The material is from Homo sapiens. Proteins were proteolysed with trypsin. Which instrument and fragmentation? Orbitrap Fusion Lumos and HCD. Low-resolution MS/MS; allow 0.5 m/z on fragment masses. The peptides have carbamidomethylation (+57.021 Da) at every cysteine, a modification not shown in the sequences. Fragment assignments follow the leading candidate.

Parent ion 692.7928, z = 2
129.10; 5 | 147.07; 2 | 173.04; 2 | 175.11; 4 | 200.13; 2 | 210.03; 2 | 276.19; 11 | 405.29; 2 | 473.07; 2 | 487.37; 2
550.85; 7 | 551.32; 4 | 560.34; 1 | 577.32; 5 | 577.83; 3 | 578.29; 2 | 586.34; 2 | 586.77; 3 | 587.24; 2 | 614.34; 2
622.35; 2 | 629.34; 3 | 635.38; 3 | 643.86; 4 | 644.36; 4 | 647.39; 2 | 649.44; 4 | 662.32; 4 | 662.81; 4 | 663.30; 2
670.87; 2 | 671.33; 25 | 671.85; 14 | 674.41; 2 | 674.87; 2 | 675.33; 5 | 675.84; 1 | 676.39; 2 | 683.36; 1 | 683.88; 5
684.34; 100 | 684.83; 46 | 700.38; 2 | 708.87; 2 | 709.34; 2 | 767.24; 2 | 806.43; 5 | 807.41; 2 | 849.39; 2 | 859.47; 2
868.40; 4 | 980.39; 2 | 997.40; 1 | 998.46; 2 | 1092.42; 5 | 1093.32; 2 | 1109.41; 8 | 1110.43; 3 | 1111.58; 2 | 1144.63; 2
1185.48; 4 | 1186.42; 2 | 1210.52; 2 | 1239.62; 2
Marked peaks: y2 = 276.19, b9 = 1109.41, precursor-H2O++ = 683.88, b9-NH3 = 1092.42, y1 = 175.11, y10 = 1185.48, y7 = 868.40, b9-NH3 isotope = 1093.32, y10 isotope = 1186.42, b10 = 1210.52, b7 = 849.39
Likeliest peptide: (carb)-RGMETCAMETR
Match confidence: fair, 80%
Precursor neutral mass: 1383.571 Da